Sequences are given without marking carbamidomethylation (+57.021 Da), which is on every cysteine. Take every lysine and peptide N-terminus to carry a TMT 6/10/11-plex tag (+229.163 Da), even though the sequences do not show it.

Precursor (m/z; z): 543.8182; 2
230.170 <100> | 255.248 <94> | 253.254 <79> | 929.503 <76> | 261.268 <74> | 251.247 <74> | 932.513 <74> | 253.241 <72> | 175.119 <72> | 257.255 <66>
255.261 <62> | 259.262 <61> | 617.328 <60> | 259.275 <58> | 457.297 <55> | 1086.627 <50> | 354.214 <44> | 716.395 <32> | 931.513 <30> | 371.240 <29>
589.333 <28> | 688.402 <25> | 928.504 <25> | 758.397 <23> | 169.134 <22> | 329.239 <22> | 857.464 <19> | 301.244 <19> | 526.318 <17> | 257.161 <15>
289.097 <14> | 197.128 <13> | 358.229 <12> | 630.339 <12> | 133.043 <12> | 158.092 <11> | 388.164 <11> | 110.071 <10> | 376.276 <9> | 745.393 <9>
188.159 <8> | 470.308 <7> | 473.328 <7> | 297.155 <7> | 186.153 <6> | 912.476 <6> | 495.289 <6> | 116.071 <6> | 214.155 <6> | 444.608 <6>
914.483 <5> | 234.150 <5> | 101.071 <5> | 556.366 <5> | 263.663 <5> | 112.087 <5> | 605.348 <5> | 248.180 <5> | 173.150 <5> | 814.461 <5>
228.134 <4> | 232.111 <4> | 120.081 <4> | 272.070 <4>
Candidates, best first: {"VQCVPVR": "99%"}
Chemical formula: C44[13C]4H84N13[15N]O12S
Error: +0.0 ppm
Protein match: Uncharacterized protein (MGAL_10B028229, A0A8B6HCM0)
Residues: 41-47
Taxon: Mytilus galloprovincialis
Neutral mass: 1085.622 Da
Order not shown by the fragments: P5-V6
Assignments: 230.170 intact tag | 175.119 y1 | 617.328 b3 | 457.297 b2 | 1086.627 p | 354.214 y3-17 | 716.395 b4 | 371.240 y3 | 589.333 a3 | 688.402 a4 | 758.397 y6 | 329.239 b1 | 301.244 a1 | 257.161 y2-17 | 630.339 y5 | 133.043 imm C(cam) | 158.092 y1-17 | 388.164 internal QCV | 470.308 y4 | 101.071 imm Q | 112.087 imm R-17

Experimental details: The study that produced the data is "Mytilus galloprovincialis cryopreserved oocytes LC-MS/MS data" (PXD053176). The sample derives from Mytilus galloprovincialis. Sample conditions: material: oocytes; multiplexed conditions: seawater control, DMSO 1.5 M, ethylene glycol 1.5 M, each cryoprotectant with flash freezing or monitored slow freezing; fraction: 5. The proteins had been digested by trypsin. Measurements were performed with LTQ Orbitrap Elite as the instrument.